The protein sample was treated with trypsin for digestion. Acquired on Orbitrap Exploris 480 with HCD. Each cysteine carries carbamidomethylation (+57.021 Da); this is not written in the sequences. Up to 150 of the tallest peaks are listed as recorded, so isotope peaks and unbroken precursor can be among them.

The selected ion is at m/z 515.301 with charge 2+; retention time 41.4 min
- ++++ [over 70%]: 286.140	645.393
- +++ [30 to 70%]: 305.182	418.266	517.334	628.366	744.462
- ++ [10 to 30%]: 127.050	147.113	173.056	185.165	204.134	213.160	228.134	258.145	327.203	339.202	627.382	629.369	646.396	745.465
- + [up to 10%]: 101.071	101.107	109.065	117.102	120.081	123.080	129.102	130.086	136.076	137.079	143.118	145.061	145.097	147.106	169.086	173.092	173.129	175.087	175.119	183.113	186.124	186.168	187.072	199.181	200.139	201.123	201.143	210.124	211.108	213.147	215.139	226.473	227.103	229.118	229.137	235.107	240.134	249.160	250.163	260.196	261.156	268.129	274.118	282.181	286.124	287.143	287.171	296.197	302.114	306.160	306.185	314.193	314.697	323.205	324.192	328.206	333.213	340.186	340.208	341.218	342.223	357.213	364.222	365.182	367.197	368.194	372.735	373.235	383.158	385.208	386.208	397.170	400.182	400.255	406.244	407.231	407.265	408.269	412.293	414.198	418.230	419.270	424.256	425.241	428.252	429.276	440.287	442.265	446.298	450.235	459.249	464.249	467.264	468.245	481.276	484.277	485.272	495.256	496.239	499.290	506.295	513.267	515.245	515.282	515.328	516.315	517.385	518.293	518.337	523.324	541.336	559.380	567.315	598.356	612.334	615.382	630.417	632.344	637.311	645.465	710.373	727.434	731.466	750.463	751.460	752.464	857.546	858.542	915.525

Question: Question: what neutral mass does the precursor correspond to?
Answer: By the relation M = (m/z − 1.00728) × 2, M is 1028.587 Da.

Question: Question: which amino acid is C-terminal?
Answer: Lysine [K].

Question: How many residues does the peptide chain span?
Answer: It contains 10 residues.

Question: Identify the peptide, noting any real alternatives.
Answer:
1. GDLVQVITGK [0.99]

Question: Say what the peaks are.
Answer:
* 101.071 = Q immonium
* 101.107 = K immonium
* 129.102 = y_1-H2O+
* 130.086 = y_1-NH3+
* 145.061 = a_2+
* 147.113 = y_1+
* 173.056 = b_2+
* 185.165 = internal-LV-CO
* 186.124 = y_2-H2O+
* 186.168 = internal-LV-CO isotope
* 200.139 = internal-VQ-CO
* 201.123 = internal-DL-CO
* 201.143 = internal-VQ-CO isotope
* 204.134 = y_2+
* 213.160 = internal-LV
* 215.139 = internal-IT
* 228.134 = internal-VQ
* 229.118 = internal-DL
* 229.137 = internal-VQ isotope
* 258.145 = a_3+
* 268.129 = b_3-H2O+
* 286.140 = b_3+
* 287.143 = b_3+ isotope
* 287.171 = y_3-H2O+
* 305.182 = y_3+
* 306.185 = y_3+ isotope
* 314.193 = y_6-H2O++
* 314.697 = y_6-H2O++ isotope
* 327.203 = internal-VQV
* 328.206 = internal-VQV isotope
* 341.218 = internal-LVQ
* 342.223 = internal-LVQ isotope
* 357.213 = a_4+
* 364.222 = y_7-NH3++
* 367.197 = b_4-H2O+
* 372.735 = y_7++
* 373.235 = y_7++ isotope
* 385.208 = b_4+
* 386.208 = b_4+ isotope
* 400.255 = y_4-H2O+
* 418.266 = y_4+
* 419.270 = y_4+ isotope
* 429.276 = y_8++
* 440.287 = internal-LVQV
* 442.265 = internal-QVIT
* 485.272 = a_5+
* 495.256 = b_5-H2O+
* 496.239 = b_5-NH3+
* 506.295 = parent-H2O++
* 513.267 = b_5+
* 517.334 = y_5+
* 518.337 = y_5+ isotope
* 612.334 = b_6+
* 627.382 = y_6-H2O+
* 628.366 = y_6-NH3+
* 629.369 = y_6-NH3+ isotope
* 645.393 = y_6+
* 646.396 = y_6+ isotope
* 727.434 = y_7-NH3+
* 744.462 = y_7+
* 745.465 = y_7+ isotope
* 857.546 = y_8+
* 858.542 = y_8+ isotope

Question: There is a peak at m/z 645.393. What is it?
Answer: m/z 645.393 is due to y_6+, that is, the last 6 residues (QVITGK), charge 1+.

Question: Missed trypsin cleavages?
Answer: Zero.

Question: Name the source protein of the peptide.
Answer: Large ribosomal subunit protein uL24 (rplX, A0A2A2UI82, Streptomyces albidoflavus), residues 6 to 15 (not unique: other genes encoding it, 1).